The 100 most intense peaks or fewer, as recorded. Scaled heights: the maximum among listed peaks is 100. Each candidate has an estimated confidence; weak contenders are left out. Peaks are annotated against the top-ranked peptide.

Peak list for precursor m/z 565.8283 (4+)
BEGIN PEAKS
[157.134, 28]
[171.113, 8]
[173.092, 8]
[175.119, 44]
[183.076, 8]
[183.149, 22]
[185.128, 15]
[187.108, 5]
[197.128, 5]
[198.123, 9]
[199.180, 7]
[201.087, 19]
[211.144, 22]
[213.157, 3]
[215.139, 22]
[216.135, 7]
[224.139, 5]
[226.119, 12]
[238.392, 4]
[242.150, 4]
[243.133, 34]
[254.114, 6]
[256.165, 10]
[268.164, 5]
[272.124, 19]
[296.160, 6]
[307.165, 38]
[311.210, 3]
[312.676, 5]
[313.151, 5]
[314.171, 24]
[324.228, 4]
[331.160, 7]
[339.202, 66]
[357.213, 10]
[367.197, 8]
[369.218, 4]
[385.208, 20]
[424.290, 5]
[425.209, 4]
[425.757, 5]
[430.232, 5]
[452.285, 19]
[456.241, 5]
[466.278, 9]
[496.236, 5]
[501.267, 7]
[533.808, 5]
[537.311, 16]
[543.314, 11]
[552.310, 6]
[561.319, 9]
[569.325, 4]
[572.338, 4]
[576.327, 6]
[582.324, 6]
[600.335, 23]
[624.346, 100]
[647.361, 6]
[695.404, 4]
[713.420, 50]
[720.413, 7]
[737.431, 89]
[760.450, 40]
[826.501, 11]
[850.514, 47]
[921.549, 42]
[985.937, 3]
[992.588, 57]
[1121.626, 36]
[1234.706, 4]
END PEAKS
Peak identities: y1 175.119, y3 466.278, y4 537.311, y5 624.346, y5++ 312.676, y6 737.431, y6++ 369.218, y7 850.514, y7++ 425.757, y8 921.549, y9 992.588, y10 1121.626, y10++ 561.319, y11 1234.706, b2 171.113, b5 501.267, b6 600.335, b7 713.420, b7++ 357.213, b8 826.501, y10-H2O++ 552.310, b6-H2O 582.324, b7-H2O 695.404, a6 572.338, int AI-CO 157.134, int EA-CO 173.092, int EA-H2O 183.076, int AI 185.128, int SK-H2O 198.123, int EA 201.087, int VI 213.157, int IE-CO 215.139, int SK 216.135, int IE 243.133, int EAA-H2O 254.114, int AAL 256.165, int EAA 272.124, int IEA-H2O 296.160, int SKD-H2O 313.151, int IEA 314.171, int SKD 331.160, int AIEA 385.208, int SKDV 430.232
ID: GISKDVIIEAIEAALISAYKR
Conf.: 0.99
Calculated mass: 2259.2838 Da
Taxon: Priestia megaterium
Precursor neutral mass: 2259.284 Da

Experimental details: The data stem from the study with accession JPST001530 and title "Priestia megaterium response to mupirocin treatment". Sample organism: Priestia megaterium NBRC 15308 = ATCC 14581. The study examines the expression of two isoleucyl-tRNA synthetase genes (ileS1, constitutive; ileS2, stress-induced and conferring mupirocin resistance) in Priestia megaterium. Cells were grown under control conditions and with mupirocin, and their proteomes were analysed. Recorded for this sample: strain: NBRC 15308 (ATCC 14581). The enzyme used for digestion was trypsin. Data acquired on Q Exactive.